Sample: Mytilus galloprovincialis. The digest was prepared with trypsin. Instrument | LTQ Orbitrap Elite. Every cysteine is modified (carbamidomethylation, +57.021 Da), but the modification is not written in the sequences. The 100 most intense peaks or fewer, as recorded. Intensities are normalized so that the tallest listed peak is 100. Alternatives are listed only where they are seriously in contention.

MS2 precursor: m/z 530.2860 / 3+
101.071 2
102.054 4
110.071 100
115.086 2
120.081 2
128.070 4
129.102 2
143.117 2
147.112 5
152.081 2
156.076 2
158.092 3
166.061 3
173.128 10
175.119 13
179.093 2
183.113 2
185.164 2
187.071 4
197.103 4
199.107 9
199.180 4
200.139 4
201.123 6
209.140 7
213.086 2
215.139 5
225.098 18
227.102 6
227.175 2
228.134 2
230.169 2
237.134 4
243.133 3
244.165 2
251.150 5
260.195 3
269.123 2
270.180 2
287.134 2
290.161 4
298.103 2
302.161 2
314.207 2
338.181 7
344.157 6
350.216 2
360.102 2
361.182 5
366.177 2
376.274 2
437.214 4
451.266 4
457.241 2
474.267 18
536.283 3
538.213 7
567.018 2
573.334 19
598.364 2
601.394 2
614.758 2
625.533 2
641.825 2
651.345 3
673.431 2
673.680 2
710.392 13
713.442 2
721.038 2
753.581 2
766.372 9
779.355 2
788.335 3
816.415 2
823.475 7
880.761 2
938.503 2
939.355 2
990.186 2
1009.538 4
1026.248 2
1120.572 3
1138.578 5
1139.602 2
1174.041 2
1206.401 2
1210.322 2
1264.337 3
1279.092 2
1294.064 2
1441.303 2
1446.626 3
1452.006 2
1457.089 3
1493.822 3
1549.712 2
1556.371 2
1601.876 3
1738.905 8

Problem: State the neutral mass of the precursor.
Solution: The m/z less the proton mass (1.00728), all multiplied by 3, is 1587.836 Da.

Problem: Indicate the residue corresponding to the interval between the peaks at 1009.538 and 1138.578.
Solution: The observed gap, 129.040, agrees with the residue mass of glutamate (E), 129.043.

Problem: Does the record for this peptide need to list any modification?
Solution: None.

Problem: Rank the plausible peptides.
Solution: HSLIEADIHVLGER
Estimated confidence: confident, 99%

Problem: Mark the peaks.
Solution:
110.071 → imm H
573.334 → y5
474.267 → y4
225.098 → b2
175.119 → y1
710.392 → y6
173.128 → internal-SL-CO
766.372 → b7
338.181 → b3
823.475 → y7
209.140 → internal-HV-CO
344.157 → y3-NH3
201.123 → internal-SL
215.139 → internal-IE-CO
361.182 → y3
1138.578 → y10
251.150 → internal-IH
199.180 → internal-LI-CO
197.103 → a2
1009.538 → y9
237.134 → internal-HV
451.266 → b4
102.054 → imm E
187.071 → internal-AD
437.214 → internal-ADIH
158.092 → y1-NH3
1120.572 → y10-H2O
243.133 → internal-IE
651.345 → b6
938.503 → y8
227.175 → internal-LI
183.113 → internal-SL-H2O
270.180 → internal-VLG
366.177 → internal-DIH
350.216 → internal-IHV
457.241 → y4-NH3
287.134 → y2-NH3
314.207 → internal-SLI

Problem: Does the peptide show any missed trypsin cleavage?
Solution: Missed sites: 0.

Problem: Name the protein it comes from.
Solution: Spectrin beta chain (MGAL_10B079156, A0A8B6DFL6), residues 565 to 578; it is shared, with other genes numbering 1.

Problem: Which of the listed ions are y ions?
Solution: y1, y3, y4, y5, y6, y7, y8, y9 and y10.